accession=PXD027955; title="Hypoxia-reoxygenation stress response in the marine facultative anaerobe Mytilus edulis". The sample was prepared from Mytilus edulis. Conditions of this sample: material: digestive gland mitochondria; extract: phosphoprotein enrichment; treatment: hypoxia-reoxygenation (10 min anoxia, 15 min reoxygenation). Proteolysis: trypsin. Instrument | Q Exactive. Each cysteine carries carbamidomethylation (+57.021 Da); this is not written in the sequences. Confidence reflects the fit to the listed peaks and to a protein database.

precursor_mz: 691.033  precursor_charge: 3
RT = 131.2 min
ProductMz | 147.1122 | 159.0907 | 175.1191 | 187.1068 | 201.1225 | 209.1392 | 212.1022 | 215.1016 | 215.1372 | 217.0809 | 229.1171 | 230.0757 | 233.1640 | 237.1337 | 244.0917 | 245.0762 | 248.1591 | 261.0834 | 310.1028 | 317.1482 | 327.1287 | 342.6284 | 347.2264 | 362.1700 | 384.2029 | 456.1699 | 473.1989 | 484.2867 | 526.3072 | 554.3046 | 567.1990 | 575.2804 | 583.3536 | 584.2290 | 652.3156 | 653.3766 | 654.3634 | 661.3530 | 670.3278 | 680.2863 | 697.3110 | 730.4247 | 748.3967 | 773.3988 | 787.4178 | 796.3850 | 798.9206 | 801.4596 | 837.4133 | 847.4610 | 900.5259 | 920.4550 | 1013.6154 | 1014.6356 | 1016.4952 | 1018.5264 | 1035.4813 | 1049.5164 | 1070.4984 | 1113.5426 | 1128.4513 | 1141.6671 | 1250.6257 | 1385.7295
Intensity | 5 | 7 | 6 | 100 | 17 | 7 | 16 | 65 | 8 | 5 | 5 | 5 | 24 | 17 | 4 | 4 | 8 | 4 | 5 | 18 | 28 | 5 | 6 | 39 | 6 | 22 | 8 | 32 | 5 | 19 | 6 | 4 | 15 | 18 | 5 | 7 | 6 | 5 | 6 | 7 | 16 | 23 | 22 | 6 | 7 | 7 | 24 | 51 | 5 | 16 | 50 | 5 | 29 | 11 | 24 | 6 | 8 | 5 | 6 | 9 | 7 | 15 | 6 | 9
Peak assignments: 147.1122 -> y1, 187.1068 -> a2, 201.1225 -> int. VT, 209.1392 -> int. VH-CO, 212.1022 -> int. PN, 215.1016 -> b2, 217.0809 -> int. DE-CO, 230.0757 -> int. ND, 237.1337 -> int. VH, 245.0762 -> int. DE, 248.1591 -> y2, 327.1287 -> int. PND, 347.2264 -> y3, 362.1700 -> b3, 384.2029 -> int. FVH, 456.1699 -> int. PNDE, 484.2867 -> y4, 583.3536 -> y5, 584.2290 -> int. PNDEQ, 697.3110 -> int. PNDEQL, 730.4247 -> y6, 798.9206 -> y14^2, 801.4596 -> y7, 900.5259 -> y8, 1013.6154 -> y9, 1141.6671 -> y10, 1385.7295 -> y12
Potential peptides:
1. DVFLPNDEQLVAFVHVTK (confidence 0.99)
Modifications: none; Theoretical neutral mass: 2070.0786 Da; Share of listed intensity explained: 67%; Cleavages seen: 14 of 17; Organism: Mytilus edulis; Measured neutral mass: 2070.077 Da; Order not fixed by the main ion series: D1-V2, P5-N6, D7-E8